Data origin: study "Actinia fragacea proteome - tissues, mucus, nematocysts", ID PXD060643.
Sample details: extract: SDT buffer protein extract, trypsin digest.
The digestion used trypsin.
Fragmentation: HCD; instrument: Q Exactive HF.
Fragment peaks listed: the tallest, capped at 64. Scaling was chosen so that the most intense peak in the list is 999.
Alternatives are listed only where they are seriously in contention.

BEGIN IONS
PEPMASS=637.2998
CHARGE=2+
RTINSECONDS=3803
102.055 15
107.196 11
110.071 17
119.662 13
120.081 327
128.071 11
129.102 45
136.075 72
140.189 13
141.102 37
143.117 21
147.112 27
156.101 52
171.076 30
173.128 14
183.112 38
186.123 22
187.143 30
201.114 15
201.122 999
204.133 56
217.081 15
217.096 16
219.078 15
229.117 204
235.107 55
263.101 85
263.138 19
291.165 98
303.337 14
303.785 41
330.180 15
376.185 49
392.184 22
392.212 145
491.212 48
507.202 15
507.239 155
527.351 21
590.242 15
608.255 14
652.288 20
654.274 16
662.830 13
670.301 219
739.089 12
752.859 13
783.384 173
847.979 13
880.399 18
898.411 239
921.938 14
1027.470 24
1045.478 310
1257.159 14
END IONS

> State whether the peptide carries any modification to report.
Negative.

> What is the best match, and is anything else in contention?
DIFDLYDTSGK (very high)

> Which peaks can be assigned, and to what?
201.122 a_2, 120.081 F immonium, 1045.478 y_9, 898.411 y_8, 670.301 y_6, 229.117 b_2, 783.384 y_7, 507.239 y_5, 392.212 y_4, 291.165 y_3, 263.101 internal FD, 136.075 Y immonium, 204.133 y_2, 235.107 internal FD-CO, 376.185 b_3, 491.212 b_4, 129.102 y_1-H2O, 147.112 y_1, 1027.470 y_9-H2O, 186.123 y_2-H2O, 652.288 y_6-H2O, 880.399 y_8-H2O, 507.202 internal DLYD, 217.081 internal DT

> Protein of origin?
Myosin-2 essential light chain-like (LOC116291873, A0A6P8HQL0, Actinia tenebrosa), residues 16 to 26.

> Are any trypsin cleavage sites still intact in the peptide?
No missed cleavages.